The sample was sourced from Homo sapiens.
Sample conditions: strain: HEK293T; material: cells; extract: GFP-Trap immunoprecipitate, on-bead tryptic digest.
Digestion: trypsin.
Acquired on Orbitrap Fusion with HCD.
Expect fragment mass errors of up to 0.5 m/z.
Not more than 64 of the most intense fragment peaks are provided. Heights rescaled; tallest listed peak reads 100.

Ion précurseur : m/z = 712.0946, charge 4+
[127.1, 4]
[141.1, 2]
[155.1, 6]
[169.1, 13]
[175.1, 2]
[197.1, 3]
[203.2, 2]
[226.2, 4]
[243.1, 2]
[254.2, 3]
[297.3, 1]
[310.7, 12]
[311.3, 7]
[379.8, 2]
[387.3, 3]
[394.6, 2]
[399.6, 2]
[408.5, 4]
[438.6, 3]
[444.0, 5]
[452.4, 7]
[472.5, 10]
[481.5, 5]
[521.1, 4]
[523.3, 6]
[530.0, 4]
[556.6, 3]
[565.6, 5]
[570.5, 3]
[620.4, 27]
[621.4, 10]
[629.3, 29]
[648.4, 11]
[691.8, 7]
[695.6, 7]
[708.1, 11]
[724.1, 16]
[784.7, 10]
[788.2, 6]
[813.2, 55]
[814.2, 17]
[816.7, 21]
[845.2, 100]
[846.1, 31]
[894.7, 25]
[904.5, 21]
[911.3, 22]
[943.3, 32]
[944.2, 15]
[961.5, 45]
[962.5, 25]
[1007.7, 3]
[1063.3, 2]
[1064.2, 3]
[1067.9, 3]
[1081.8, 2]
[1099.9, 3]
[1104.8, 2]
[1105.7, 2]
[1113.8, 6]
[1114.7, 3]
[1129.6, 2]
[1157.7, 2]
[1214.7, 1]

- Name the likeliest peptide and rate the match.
  TERFGQGGAGPVGGQGPRGM(+15.99)GPGTPAGYGR
Conf.: 99%

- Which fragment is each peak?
  175.1,y1
310.7,y6^2+
387.3,b3
452.4,y4
472.5,b10-H2O^2+
481.5,b10^2+
523.3,y5
530.0,b11^2+
620.4,y6
621.4,y6 M+1
629.3,y20^3+
648.4,y21^3+
695.6,y14^2+
708.1,parent-H2O^4+
724.1,y15^2+
788.2,y16^2+
816.7,y17^2+
845.2,y18^2+
894.7,y19^2+
904.5,b9
943.3,y20^2+
961.5,b10
962.5,b10 M+1
1063.3,b23^2+
1064.2,y24^2+
1104.8,b24-H2O^2+
1113.8,b24^2+
1157.7,b12
1214.7,b13

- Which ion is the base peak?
  m/z 845.2 is y18^2+: the last 18 residues (GGQGPRGMGPGTPAGYGR), charge 2+.

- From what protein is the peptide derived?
  Splicing factor, proline- and glutamine-rich (SFPQ, P23246), residues 664 to 693.

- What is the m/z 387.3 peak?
  The peak at m/z 387.3 is the ion b3, which here means the first 3 residues (TER), charge 1+.